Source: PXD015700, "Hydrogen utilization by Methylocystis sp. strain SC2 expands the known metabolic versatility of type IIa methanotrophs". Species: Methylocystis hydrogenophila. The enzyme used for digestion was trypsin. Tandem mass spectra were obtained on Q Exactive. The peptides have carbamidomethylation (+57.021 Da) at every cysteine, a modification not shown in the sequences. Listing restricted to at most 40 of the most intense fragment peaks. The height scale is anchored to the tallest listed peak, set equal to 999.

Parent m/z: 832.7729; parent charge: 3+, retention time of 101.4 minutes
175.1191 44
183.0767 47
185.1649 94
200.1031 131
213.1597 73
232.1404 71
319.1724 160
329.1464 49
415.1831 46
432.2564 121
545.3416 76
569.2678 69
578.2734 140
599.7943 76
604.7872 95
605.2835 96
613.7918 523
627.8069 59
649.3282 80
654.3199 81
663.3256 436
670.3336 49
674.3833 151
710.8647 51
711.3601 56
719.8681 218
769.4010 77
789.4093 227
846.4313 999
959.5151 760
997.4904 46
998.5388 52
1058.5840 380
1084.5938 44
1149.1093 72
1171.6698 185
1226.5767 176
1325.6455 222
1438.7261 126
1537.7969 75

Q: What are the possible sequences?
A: AQETAGDRPASAAVLVIGDEILSGR [confident]

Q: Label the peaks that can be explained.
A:
ion	m/z
y1 +R	175.1191
y2 +G	232.1404
y3 +S	319.1724
y4 +L	432.2564
y5 +I	545.3416
y6 +E	674.3833
y7 +D	789.4093
y8 +G	846.4313
y9 +I	959.5151
y10 +V	1058.5840
y11 +L	1171.6698
y20++	998.5388
y22++ +TA	1084.5938
y23++ +E	1149.1093
b2 +AQ	200.1031
b3 +E	329.1464
b12++	578.2734
b13 +A	1226.5767
b13++	613.7918
b14 +V	1325.6455
b14++	663.3256
b15 +L	1438.7261
b15++	719.8681
b16 +V	1537.7969
b16++	769.4010
b2-NH3	183.0767
b12-H2O++	569.2678
b13-H2O++	604.7872
b13-NH3++	605.2835
b14-H2O++	654.3199
b15-H2O++	710.8647
b15-NH3++	711.3601
int. VL-CO	185.1649
int. VL	213.1597
int. IGDE	415.1831

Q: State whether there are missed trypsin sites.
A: Count: 0.

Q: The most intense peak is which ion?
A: mz=846.4313; ion=y8; description=the last 8 residues (GDEILSGR), charge 1+

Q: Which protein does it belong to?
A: Competence/damage-inducible protein A (F7D13_06165, A0ABX6EFV2, Methylocystis rosea), residues 2 to 26.